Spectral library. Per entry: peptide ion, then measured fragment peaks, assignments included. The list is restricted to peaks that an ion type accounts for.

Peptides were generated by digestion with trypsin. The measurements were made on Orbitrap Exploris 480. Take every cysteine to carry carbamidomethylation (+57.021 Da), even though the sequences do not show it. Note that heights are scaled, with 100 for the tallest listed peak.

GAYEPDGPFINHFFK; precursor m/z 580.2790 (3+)
BEGIN PEAKS
<136.076, 100> [immonium Y]
<1106.576, 49> [y9]
<1318.661, 35> [y11]
<1221.603, 32> [y10]
<1049.558, 20> [y8]
<692.351, 18> [y5]
<120.081, 17> [immonium F]
<265.119, 15> [internal YE-CO]
<805.435, 14> [y6]
<147.113, 12> [y1]
<293.114, 12> [internal YE]
<952.505, 12> [y7]
<292.130, 10> [b3]
<1300.645, 10> [y11-H2O]
<294.181, 10> [y2]
<213.087, 10> [internal PD]
<129.102, 9> [y1-H2O]
<578.306, 8> [y4]
<441.250, 8> [y3]
<1429.689, 8> [y12-H2O]
<270.109, 8> [internal PDG]
<185.092, 7> [internal PD-CO]
<130.086, 6> [y1-NH3]
<129.066, 6> [b2]
<110.071, 5> [immonium H]
END PEAKS
Assignment confidence: 99%

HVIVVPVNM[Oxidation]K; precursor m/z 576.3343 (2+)
BEGIN PEAKS
<110.071, 100> [immonium H]
<209.140, 97> [a2]
<604.312, 85> [y5]
<129.102, 74> [y1-H2O]
<237.135, 71> [b2]
<540.314, 58> [y5-CH4SO]
<851.535, 47> [y8-CH4SO]
<147.113, 41> [y1]
<915.534, 31> [y8]
<548.356, 31> [b5]
<332.208, 26> [b3-H2O]
<130.086, 25> [y1-NH3]
<350.219, 23> [b3]
<449.286, 23> [b4]
<703.384, 18> [y6]
<408.191, 16> [y3]
END PEAKS
Assignment confidence: 99%

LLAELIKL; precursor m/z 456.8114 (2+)
BEGIN PEAKS
<199.181, 100> [a2]
<686.444, 64> [y6]
<314.171, 63> [internal LAE]
<260.197, 48> [y2]
<227.176, 34> [b2]
<427.255, 32> [b4]
<201.087, 28> [internal AE]
<799.528, 24> [y7]
<173.092, 18> [internal AE-CO]
<242.187, 14> [y2-H2O]
<243.134, 13> [internal EL]
<399.261, 12> [a4]
<373.281, 12> [y3]
<215.139, 11> [internal EL-CO]
<615.408, 11> [y5]
<356.218, 10> [internal ELI]
<486.365, 10> [y4]
<540.340, 6> [b5]
<243.171, 6> [y2-NH3]
<185.128, 6> [internal LA]
END PEAKS
Assignment confidence: 99%